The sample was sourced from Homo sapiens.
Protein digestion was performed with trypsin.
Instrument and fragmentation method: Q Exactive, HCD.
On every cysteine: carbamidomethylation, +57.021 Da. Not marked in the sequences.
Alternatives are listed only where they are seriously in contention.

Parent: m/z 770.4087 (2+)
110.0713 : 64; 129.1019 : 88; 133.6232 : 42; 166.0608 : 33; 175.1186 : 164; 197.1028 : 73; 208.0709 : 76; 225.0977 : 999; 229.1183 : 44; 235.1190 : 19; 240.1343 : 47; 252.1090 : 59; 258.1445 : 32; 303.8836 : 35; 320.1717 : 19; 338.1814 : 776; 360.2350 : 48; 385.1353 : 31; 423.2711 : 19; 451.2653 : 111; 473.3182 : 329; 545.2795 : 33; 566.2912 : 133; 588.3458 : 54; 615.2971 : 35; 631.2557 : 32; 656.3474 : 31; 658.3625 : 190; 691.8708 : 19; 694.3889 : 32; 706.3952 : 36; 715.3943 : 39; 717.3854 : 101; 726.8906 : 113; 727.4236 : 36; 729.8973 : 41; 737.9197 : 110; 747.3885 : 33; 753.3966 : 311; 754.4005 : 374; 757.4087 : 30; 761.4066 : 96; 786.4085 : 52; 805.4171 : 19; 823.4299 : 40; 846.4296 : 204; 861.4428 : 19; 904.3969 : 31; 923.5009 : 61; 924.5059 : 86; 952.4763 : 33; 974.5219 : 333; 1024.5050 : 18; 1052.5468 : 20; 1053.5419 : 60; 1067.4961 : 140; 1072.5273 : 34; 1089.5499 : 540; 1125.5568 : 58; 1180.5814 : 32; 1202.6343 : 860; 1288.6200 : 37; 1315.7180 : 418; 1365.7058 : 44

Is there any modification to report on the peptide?
None to report.

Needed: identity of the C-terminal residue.
That is arginine (R).

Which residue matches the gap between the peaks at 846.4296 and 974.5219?
The gap amounts to 128.0923; the matching residue is lysine (K) at residue mass 128.0950.

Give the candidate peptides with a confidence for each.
{"SHIIDKEEDIGKR": "almost certain, 99%"}

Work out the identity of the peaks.
225.0977 is b2, 1202.6343 is y10, 338.1814 is b3, 1089.5499 is y9, 1315.7180 is y11, 974.5219 is y8, 473.3182 is y4, 846.4296 is y7, 658.3625 is y11^2, 175.1186 is y1, 1067.4961 is b9, 566.2912 is b5, 726.8906 is y12^2, 451.2653 is b4, 717.3854 is y6, 761.4066 is precursor-18^2, 197.1028 is a2, 110.0713 is imm(H), 588.3458 is y5, 360.2350 is y3, 240.1343 is KE-18 internal, 229.1183 is ID internal, 1365.7058 is b12, 823.4299 is b7, 1072.5273 is y9-17, 545.2795 is y9^2, 952.4763 is b8, 258.1445 is KE internal, 1180.5814 is b10, 694.3889 is b6, 320.1717 is b3-18, 423.2711 is a4, 805.4171 is b7-18

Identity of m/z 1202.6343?
m/z 1202.6343: y10, the last 10 residues (IDKEEDIGKR), charge 1+.

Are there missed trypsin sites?
Missed after K6 and K12; count 2.